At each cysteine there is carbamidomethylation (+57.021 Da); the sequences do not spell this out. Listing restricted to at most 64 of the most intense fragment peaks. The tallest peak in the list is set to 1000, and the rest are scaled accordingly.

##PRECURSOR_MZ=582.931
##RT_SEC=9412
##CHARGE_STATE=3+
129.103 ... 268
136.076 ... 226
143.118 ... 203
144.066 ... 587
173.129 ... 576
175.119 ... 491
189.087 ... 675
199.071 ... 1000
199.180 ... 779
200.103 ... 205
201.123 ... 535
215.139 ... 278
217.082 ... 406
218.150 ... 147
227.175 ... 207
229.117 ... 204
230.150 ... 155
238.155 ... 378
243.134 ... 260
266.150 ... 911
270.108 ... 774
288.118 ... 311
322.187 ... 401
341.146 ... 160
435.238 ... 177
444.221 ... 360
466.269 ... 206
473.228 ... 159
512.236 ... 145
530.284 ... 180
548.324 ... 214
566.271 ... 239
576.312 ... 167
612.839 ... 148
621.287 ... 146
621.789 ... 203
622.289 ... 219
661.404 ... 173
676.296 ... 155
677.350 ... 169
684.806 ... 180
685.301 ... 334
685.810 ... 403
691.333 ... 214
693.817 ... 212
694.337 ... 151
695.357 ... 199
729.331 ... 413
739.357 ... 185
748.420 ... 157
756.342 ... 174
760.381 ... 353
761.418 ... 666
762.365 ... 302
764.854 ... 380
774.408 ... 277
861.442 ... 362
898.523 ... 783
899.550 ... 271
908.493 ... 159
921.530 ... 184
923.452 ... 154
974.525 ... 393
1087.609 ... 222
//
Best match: DTAAQETEH[Oxidation]AFAHFR
Probability: 0.70
Ions assigned:
175.119 → y(1)
189.087 → a(2)
199.071 → b(2)-H2O
217.082 → b(2)
270.108 → b(3)-H2O
288.118 → b(3)
322.187 → y(2)
341.146 → b(4)-H2O
530.284 → y(4)
566.271 → y(9)^2+
621.789 → y(10)-H2O^2+
622.289 → y(10)-H2O^2+ isotope
677.350 → y(5)
685.810 → y(11)-H2O^2+

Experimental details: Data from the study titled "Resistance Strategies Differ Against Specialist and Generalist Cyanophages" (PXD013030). Proteins extracted in 2% SDC with sonication, reduced, alkylated and digested twice with trypsin, desalted on C18 tips; label-free reverse-phase nanoLC (180 min gradient) on a Q Exactive Plus, positive mode, top-10 HCD. Digestion of the proteins employed trypsin. MS/MS fragmentation: HCD.